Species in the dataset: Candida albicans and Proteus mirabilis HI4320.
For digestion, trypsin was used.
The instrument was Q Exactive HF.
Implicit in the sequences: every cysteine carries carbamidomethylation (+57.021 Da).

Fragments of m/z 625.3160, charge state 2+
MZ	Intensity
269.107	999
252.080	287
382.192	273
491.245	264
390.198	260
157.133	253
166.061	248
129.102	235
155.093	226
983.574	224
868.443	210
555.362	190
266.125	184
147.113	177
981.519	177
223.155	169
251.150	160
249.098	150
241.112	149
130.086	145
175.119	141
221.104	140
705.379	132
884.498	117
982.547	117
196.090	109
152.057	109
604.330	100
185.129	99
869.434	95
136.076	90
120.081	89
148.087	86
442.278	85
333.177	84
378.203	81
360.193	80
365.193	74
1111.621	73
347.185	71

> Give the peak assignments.
- b2, 269.107
- b3, 382.192
- y5, 491.245
- y4, 390.198
- y1-H2O, 129.102
- y8, 868.443
- y1, 147.113
- y9, 981.519
- int(HL-CO), 223.155
- int(HL), 251.150
- a2, 241.112
- y1-NH3, 130.086
- y7, 705.379
- y6, 604.330
- imm. Y, 136.076
- y3, 333.177
- int(LYT), 378.203
- int(LYT-H2O), 360.193

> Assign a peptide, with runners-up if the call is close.
* MHLYTLTGGEK (confidence 99%)